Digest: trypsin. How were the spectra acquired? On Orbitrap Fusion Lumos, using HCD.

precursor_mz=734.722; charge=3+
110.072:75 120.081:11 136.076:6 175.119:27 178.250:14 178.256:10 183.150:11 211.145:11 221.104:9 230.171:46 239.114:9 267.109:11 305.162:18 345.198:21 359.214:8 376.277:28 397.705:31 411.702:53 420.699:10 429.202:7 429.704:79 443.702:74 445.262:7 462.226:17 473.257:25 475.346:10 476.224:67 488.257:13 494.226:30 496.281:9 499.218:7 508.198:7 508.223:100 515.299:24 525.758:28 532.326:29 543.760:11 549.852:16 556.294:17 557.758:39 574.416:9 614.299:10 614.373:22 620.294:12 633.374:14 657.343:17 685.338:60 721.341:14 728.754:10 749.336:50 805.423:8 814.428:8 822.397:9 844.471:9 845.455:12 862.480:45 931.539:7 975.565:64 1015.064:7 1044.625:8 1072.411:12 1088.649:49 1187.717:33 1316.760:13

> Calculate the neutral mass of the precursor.
M = (m/z − 1.00728) × 3 = 2201.144 Da.

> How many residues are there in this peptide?
16 residues.

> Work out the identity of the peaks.
- immonium H, 110.07
- immonium F, 120.08
- y1, 175.12
- int PL-CO, 183.15
- int PL, 211.15
- whole tag, 230.17
- int EH-CO, 239.11
- int EH, 267.11
- y2-NH3, 305.16
- b1, 345.20
- b5++, 443.70
- a2, 445.26
- b2, 473.26
- b6-H2O++, 499.22
- b6++, 508.22
- y4-NH3, 515.30
- y4, 532.33
- b3-CH4SO, 556.29
- b7++, 557.76
- b8++, 614.30
- b3, 620.29
- y5, 633.37
- b4-CH4SO, 685.34
- a4, 721.34
- b4, 749.34
- b5-CH4SO, 822.40
- y7-H2O, 844.47
- y7-NH3, 845.46
- y7, 862.48
- y8, 975.57
- y9, 1088.65
- y10, 1187.72
- y11, 1316.76

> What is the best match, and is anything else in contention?
(+229.16)-DQM(+15.99)EHEVLLQTTPLFR
Match probability: 99%

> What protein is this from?
TIGR02678 family protein (Dhaf_2034, B8FRF6), residues 157 to 172.

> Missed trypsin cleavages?
The peptide contains none.